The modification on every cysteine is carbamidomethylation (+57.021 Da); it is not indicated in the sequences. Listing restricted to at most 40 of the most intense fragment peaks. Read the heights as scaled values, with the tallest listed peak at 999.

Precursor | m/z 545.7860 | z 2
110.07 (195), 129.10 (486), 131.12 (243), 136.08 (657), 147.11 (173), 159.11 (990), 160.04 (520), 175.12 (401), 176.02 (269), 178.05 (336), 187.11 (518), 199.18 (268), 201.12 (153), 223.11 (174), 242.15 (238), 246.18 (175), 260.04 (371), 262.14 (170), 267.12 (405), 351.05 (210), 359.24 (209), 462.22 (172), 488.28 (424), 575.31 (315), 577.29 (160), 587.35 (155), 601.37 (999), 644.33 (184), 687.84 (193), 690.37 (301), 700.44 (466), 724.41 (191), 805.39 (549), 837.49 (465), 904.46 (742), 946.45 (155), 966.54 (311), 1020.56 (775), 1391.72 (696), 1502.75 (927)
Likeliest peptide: SVVDLESDVK - 0.99
Mods: none | Formula: C46H79N11O19 | Precursor mass error: +1.9 ppm | Share of listed intensity explained: 27% | Backbone bonds with an ion: 6 of 9 | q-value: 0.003 | Species: Mus musculus | Neutral mass: 1089.557 Da | Residues whose order the peaks leave open: S1-V2, E6-D8
Matched peaks: 129.10 (y1-H2O) | 147.11 (y1) | 159.11 (a2) | 187.11 (b2) | 246.18 (y2) | 577.29 (y5) | 690.37 (y6) | 805.39 (y7) | 904.46 (y8)

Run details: Source species: Mus musculus. Recorded for this sample: strain: EGFP-SSC cell line; material: spermatogonial stem cell lysate; treatment: H3K9me2 peptide bait; time: 48 h differentiation co-culture; extract: biotin-streptavidin peptide pull-down, on-bead digest. Peptides were generated by digestion with trypsin. The instrument in this experiment was Orbitrap Fusion Lumos. Processing: isotope clusters collapsed and converted to charge 1; other peaks left as measured.